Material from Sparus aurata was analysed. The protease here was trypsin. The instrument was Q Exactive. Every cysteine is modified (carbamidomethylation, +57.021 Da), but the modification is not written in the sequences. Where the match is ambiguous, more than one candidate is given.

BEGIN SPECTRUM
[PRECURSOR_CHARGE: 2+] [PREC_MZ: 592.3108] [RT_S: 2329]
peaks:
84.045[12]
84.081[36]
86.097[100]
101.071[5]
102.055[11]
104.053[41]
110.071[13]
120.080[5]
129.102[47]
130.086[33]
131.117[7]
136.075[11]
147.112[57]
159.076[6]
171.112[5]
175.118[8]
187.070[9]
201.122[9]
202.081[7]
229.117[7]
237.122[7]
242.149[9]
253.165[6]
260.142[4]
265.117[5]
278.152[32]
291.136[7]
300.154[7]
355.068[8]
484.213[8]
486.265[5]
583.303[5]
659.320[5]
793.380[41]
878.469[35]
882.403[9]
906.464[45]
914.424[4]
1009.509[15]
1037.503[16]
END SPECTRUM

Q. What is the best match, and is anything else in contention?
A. LRSEYSGLMK, 99%

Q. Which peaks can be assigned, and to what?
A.
- 84.05: imm(E-H2O)
- 84.08: imm(K-NH3)
- 86.10: imm(L/I)
- 102.06: imm(E)
- 104.05: imm(M)
- 129.10: y1-H2O+
- 130.09: y1-NH3+
- 136.08: imm(Y)
- 147.11: y1+
- 171.11: GL internal
- 253.17: b2-NH3+
- 260.14: y2-H2O+
- 278.15: y2+
- 486.27: b4+
- 583.30: precursor-H2O++
- 793.38: b7+
- 878.47: a8+
- 906.46: b8+
- 914.42: y8+
- 1009.51: a9+
- 1037.50: b9+